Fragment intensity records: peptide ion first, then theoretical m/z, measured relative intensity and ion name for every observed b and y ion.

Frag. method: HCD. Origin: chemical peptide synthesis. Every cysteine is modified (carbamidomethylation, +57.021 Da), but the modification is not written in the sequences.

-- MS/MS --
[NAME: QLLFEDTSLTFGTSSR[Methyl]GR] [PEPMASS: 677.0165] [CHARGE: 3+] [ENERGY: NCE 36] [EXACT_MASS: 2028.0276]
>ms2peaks
[175.119, 6.00] = y1
[242.150, 25.00] = b2
[355.234, 14.00] = b3
[367.699, 3.00] = y7^2
[441.233, 3.00] = y8^2
[491.757, 6.00] = y9^2
[548.299, 6.00] = y10^2
[591.815, 21.00] = y11^2
[642.339, 100.00] = y12^2
[677.369, 20.00] = y6
[699.852, 56.01] = y13^2
[764.374, 64.01] = y14^2
[837.908, 95.02] = y15^2
[881.459, 4.00] = y8
[894.450, 93.99] = y16^2
[950.992, 11.00] = y17^2
[982.506, 4.00] = y9

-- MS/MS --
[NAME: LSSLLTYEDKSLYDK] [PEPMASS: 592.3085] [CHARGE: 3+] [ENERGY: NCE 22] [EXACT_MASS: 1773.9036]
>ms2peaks
[201.123, 18.01] = b2
[288.155, 2.00] = b3
[401.239, 2.00] = b4
[434.724, 1.00] = y7^2
[580.777, 3.00] = y9^2
[631.301, 16.00] = y10^2
[687.843, 28.00] = y11^2
[744.385, 13.00] = y12^2
[787.901, 100.00] = y13^2
[831.417, 74.02] = y14^2
[997.484, 1.00] = y8
[1160.547, 1.00] = y9
[1261.595, 2.00] = y10

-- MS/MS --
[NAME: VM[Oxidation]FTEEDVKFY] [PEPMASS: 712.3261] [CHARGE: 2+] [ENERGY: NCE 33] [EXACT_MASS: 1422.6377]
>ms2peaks
[182.081, 25.00] = y1
[247.111, 100.00] = b2
[329.150, 43.99] = y2
[394.180, 18.99] = b3
[457.245, 68.02] = y3
[495.227, 10.00] = b4
[556.313, 21.00] = y4
[671.340, 9.00] = y5
[753.312, 5.00] = b6
[800.383, 10.00] = y6
[868.339, 22.00] = b7
[929.425, 11.00] = y7
[967.408, 5.00] = b8
[1030.473, 29.00] = y8
[1177.541, 37.01] = y9

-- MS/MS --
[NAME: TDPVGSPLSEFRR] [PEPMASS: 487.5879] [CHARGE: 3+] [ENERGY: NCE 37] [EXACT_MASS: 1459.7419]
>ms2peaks
[175.119, 23.00] = y1
[217.082, 11.00] = b2
[239.648, 4.00] = y3^2
[304.169, 1.00] = y4^2
[347.685, 2.00] = y5^2
[404.227, 1.00] = y6^2
[452.754, 30.00] = y7^2
[478.288, 5.00] = y3
[496.270, 9.00] = y8^2
[524.780, 100.00] = y9^2
[574.315, 62.99] = y10^2
[607.331, 1.00] = y4
[622.841, 35.01] = y11^2
[694.363, 4.00] = y5
[807.447, 2.00] = y6
[904.500, 5.00] = y7
[991.532, 2.00] = y8
[1048.553, 5.00] = y9

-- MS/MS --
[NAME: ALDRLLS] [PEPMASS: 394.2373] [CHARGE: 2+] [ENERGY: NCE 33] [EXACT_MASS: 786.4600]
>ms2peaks
[106.050, 15.00] = y1
[185.128, 13.00] = b2
[219.134, 3.00] = y2
[228.632, 3.00] = b4^2
[285.174, 1.00] = b5^2
[300.155, 1.00] = b3
[456.257, 29.00] = b4
[488.319, 13.00] = y4
[569.341, 29.00] = b5
[603.346, 100.00] = y5
[682.425, 10.00] = b6
[716.430, 18.99] = y6

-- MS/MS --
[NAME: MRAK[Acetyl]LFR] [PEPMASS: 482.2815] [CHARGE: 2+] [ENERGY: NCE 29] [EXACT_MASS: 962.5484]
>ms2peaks
[175.119, 100.00] = y1
[265.149, 6.00] = b4^2
[288.149, 20.00] = b2
[321.691, 8.00] = b5^2
[322.187, 17.00] = y2
[416.761, 5.00] = y6^2
[435.271, 18.01] = y3
[529.292, 37.01] = b4
[605.377, 21.00] = y4
[642.376, 60.01] = b5
[676.414, 99.02] = y5
[789.444, 79.98] = b6

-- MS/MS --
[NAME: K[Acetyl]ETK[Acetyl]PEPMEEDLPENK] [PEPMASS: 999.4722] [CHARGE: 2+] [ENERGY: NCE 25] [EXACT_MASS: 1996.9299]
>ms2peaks
[261.156, 3.00] = y2
[300.155, 20.00] = b2
[401.203, 10.00] = b3
[487.251, 40.99] = y4
[571.309, 35.01] = b4
[600.335, 10.00] = y5
[714.322, 7.00] = y12^2
[797.404, 12.00] = b6
[799.374, 3.00] = y13^2
[844.405, 3.00] = y7
[849.898, 8.00] = y14^2
[1201.541, 22.00] = y10
[1398.609, 3.00] = b11
[1427.636, 100.00] = y12
[1511.693, 16.00] = b12
[1597.741, 9.00] = y13
[1698.789, 7.00] = y14

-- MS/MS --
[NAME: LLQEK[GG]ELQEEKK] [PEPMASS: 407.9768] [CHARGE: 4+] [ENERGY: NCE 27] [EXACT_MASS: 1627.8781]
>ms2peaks
[138.108, 6.00] = y2^2
[147.113, 54.98] = y1
[202.629, 5.00] = y3^2
[227.175, 64.99] = b2
[267.150, 2.00] = y4^2
[275.208, 58.98] = y2
[331.179, 16.00] = y5^2
[355.234, 16.00] = b3
[382.544, 6.00] = y8^3
[387.721, 56.98] = y6^2
[404.250, 31.01] = y3
[425.558, 6.00] = y9^3
[428.232, 8.00] = b6^2
[452.243, 40.99] = y7^2
[494.931, 16.00] = b11^3
[505.939, 74.02] = y11^3
[533.293, 100.00] = y4
[573.312, 24.00] = y8^2
[637.833, 58.01] = y9^2
[661.352, 79.00] = y5
[701.862, 39.99] = y10^2
[774.436, 22.00] = y6
[855.457, 7.00] = b6
[903.478, 16.00] = y7

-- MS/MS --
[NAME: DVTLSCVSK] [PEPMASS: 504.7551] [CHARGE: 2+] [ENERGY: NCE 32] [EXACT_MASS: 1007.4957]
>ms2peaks
[147.113, 5.00] = y1
[215.103, 42.99] = b2
[234.145, 18.99] = y2
[316.150, 14.00] = b3
[333.213, 11.00] = y3
[397.707, 2.00] = y7^2
[429.234, 1.00] = b4
[493.244, 13.00] = y4
[580.276, 71.00] = y5
[693.360, 33.01] = y6
[794.408, 100.00] = y7

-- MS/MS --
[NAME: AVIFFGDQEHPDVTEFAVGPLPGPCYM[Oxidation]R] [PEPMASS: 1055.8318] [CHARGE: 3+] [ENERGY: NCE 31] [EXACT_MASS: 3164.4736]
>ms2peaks
[171.113, 33.01] = b2
[175.119, 6.00] = y1
[284.197, 48.00] = b3
[322.154, 2.00] = y2
[371.654, 11.00] = y5^2
[400.165, 3.00] = y6^2
[431.265, 14.00] = b4
[448.691, 100.00] = y7^2
[485.218, 3.00] = y3
[505.233, 5.00] = y8^2
[553.760, 5.00] = y9^2
[578.334, 5.00] = b5
[582.270, 7.00] = y10^2
[631.805, 2.00] = y11^2
[635.355, 2.00] = b6
[645.248, 3.00] = y4
[742.301, 11.00] = y5
[778.873, 2.00] = b14^2
[799.323, 15.00] = y6
[843.394, 7.00] = b15^2
[896.375, 97.02] = y7
[916.928, 3.00] = b16^2
[1009.459, 4.00] = y8
[1106.512, 41.99] = y9
[1144.542, 7.00] = b10
[1163.534, 50.98] = y10
[1262.602, 15.00] = y11
[1333.639, 2.00] = y12
[1356.622, 4.00] = b12
[1441.649, 2.00] = y25^2
[1455.690, 7.00] = b13
[1480.708, 3.00] = y13
[1556.738, 3.00] = b14
[1685.781, 7.00] = b15
[1832.849, 5.00] = b16
[1903.886, 6.00] = b17

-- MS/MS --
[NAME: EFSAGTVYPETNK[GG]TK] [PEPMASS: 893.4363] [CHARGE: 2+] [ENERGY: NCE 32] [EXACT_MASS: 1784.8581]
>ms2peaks
[147.113, 1.00] = y1
[248.160, 2.00] = y2
[277.118, 6.00] = b2
[364.150, 5.00] = b3
[435.187, 1.00] = b4
[466.246, 3.00] = y7^2
[490.298, 9.00] = y3
[492.209, 1.00] = b5
[547.777, 2.00] = y8^2
[593.257, 3.00] = b6
[604.341, 8.00] = y4
[692.325, 1.00] = b7
[705.389, 15.00] = y5
[834.432, 6.00] = y6
[931.484, 100.00] = y7
[1094.548, 58.01] = y8
[1193.616, 15.00] = y9
[1294.664, 7.00] = y10
[1351.685, 11.00] = y11
[1422.722, 2.00] = y12
[1509.754, 2.00] = y13